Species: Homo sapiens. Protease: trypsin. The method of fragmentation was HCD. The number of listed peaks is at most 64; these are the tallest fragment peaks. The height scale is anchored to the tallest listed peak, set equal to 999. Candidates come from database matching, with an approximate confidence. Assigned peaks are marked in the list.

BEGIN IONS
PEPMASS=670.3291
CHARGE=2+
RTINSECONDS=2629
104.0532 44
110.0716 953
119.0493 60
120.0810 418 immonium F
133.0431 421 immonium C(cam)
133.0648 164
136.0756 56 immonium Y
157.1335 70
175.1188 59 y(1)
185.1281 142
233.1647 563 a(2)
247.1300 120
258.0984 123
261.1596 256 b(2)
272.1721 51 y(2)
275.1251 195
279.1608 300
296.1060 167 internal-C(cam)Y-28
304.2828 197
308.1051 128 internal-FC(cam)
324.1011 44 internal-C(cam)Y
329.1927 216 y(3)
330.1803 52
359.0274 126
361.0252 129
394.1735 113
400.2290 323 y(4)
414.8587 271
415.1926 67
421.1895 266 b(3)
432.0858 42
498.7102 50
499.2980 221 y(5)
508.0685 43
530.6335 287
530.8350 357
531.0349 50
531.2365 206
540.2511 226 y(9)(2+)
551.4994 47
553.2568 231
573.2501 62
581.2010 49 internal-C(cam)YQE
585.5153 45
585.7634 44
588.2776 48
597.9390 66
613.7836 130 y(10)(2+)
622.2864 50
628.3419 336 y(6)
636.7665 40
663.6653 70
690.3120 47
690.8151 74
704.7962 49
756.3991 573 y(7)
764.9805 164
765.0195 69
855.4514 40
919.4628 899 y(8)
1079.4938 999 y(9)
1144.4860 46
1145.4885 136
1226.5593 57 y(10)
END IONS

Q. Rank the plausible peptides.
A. LFC(cam)YQEVAGPR, 0.99

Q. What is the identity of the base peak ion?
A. At m/z 1079.4938: y(9), corresponding to the last 9 residues (CYQEVAGPR), charge 1+.